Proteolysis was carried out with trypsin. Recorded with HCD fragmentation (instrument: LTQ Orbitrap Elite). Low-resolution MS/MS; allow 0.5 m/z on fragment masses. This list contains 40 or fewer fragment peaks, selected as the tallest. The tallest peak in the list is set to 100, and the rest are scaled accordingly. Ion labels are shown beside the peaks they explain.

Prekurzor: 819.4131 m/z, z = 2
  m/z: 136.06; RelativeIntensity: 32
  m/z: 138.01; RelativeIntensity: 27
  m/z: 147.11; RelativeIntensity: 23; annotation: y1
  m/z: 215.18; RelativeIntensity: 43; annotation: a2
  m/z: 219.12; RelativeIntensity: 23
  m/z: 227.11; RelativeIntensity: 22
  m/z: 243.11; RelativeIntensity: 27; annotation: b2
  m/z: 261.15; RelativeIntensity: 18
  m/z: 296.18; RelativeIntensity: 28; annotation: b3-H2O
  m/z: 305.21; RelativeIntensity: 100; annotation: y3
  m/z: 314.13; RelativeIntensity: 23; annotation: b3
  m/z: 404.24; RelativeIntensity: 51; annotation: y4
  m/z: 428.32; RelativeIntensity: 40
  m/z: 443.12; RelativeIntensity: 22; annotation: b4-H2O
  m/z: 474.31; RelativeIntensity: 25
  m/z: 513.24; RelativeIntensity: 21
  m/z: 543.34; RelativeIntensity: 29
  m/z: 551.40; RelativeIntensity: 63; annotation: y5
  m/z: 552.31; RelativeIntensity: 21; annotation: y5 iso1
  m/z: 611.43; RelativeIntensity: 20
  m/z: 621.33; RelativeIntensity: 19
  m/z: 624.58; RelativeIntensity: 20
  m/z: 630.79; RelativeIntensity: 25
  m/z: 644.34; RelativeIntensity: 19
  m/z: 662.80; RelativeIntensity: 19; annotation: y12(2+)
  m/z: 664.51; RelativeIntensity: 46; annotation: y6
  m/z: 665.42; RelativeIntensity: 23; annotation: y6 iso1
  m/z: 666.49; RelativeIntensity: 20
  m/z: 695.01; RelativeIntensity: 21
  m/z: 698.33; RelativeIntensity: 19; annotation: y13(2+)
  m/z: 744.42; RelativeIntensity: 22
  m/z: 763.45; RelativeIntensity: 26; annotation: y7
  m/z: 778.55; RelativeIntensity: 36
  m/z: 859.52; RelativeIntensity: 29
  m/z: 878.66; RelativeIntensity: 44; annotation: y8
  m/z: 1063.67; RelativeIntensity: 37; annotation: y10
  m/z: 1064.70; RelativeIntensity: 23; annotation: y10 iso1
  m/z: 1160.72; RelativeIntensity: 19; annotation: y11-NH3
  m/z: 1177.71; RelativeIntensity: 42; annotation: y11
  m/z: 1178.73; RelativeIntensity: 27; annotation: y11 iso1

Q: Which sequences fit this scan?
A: {"EIAM(ox)NGQDVLFVGTK": "firm"}

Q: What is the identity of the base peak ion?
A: That peak, m/z 305.21, is y3: the last 3 residues (GTK), charge 1+.

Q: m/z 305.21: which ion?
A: The peak at m/z 305.21 is y3: the last 3 residues (GTK), charge 1+.